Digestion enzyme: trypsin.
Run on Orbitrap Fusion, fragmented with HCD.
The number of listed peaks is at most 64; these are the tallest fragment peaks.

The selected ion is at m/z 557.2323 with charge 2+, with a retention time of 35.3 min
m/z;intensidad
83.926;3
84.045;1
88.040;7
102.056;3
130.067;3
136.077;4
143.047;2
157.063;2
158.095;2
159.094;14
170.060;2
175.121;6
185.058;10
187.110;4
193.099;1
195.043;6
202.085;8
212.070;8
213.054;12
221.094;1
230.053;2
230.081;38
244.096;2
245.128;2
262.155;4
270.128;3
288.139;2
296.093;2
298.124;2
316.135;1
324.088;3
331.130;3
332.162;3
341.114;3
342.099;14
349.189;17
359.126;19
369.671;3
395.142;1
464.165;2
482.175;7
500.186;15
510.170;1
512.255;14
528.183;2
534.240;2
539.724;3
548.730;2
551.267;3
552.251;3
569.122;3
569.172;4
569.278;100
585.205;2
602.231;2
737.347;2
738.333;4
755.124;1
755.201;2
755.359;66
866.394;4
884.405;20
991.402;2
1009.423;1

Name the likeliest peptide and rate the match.
#1 DNEWGYSSR	very high, 99%

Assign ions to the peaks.
175.121	y(1) +R
262.155	y(2) +S
349.189	y(3) +S
512.255	y(4) +Y
569.278	y(5) +G
755.359	y(6) +W
884.405	y(7) +E
230.081	b(2) +DN
359.126	b(3) +E
602.231	b(5) +WG
158.095	y(1)-NH3
245.128	y(2)-NH3
332.162	y(3)-NH3
551.267	y(5)-H2O
552.251	y(5)-NH3
737.347	y(6)-H2O
738.333	y(6)-NH3
369.671	y(6)-NH3²⁺
866.394	y(7)-H2O
212.070	b(2)-H2O
213.054	b(2)-NH3
341.114	b(3)-H2O
342.099	b(3)-NH3
528.183	b(4)-NH3
585.205	b(5)-NH3
88.040	a(1)
202.085	a(2)
331.130	a(3)
548.730	precursor-NH3²⁺
193.099	GY-CO internal
221.094	GY internal
244.096	NE internal
288.139	EW-CO internal
298.124	EW-H2O internal
316.135	EW internal
84.045	imm E-H2O
102.056	imm E
136.077	imm Y
159.094	imm W

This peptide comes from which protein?
Glyceraldehyde-3-phosphate dehydrogenase GAPC2, cytosolic (GAPC2, Q9FX54), residues 319 to 327; number of other genes with the same peptide: 6.

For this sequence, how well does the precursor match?
We calculate m/z 557.2334, so the error is -2.0 ppm.

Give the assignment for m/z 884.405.
mz=884.405; ion=y(7); description=the last 7 residues (EWGYSSR), charge 1+

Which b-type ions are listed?
b2, b3 and b5.